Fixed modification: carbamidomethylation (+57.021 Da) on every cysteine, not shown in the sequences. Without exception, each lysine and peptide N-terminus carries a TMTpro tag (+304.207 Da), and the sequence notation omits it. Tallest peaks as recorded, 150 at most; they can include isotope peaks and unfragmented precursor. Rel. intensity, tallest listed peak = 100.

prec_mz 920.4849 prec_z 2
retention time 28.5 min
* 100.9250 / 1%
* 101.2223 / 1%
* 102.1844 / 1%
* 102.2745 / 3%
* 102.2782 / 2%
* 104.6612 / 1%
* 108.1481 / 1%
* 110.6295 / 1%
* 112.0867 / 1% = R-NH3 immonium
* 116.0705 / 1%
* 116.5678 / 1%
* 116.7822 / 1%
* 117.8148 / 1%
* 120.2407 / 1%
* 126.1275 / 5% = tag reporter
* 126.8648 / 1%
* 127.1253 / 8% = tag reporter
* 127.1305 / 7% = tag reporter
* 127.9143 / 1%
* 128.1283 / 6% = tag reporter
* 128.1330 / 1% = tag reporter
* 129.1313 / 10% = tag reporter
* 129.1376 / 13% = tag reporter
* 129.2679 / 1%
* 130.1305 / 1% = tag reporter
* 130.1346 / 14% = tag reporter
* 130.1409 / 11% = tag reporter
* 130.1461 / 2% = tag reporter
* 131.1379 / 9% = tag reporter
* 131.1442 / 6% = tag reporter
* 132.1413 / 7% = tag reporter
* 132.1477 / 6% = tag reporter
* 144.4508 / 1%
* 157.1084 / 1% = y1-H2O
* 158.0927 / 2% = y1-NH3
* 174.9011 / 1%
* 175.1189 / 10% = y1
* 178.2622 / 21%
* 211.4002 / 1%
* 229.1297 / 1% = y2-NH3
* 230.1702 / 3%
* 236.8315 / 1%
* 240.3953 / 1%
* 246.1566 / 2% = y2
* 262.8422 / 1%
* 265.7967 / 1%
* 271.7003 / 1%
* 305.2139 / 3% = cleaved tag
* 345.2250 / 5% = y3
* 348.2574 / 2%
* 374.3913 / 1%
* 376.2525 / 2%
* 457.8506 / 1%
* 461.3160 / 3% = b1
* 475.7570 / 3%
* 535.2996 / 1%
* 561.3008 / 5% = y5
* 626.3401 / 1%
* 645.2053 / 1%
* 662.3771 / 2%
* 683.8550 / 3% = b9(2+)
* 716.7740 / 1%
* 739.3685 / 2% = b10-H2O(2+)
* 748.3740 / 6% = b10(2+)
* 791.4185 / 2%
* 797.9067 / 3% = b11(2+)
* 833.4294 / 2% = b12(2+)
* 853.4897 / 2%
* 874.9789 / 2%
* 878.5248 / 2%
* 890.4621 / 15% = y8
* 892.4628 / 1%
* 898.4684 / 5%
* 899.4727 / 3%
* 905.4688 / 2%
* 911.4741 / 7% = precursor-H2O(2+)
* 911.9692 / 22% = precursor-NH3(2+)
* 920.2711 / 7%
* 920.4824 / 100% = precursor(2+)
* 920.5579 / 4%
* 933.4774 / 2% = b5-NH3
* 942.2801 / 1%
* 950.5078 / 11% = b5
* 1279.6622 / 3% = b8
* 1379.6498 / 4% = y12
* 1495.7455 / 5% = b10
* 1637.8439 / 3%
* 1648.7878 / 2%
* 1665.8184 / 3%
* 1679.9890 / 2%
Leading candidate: RLCTDVTESEVAR
Est. probability: 99%
Competing matches: none in contention
Mods: only the fixed ones
Monoisotopic mass: 1838.9481 Da
Precursor error: +3.9 ppm
Matched intensity: 76%
Cleavages seen: 7 of 12
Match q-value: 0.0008
Species: Mus musculus
Precursor neutral mass: 1838.955 Da

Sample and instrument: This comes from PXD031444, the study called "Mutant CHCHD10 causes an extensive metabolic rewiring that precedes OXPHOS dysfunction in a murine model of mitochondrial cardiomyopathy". Source species: Mus musculus. Recorded for this sample: material: heart. Digested with trypsin. Spectra from Orbitrap Fusion Lumos, fragmentation method HCD.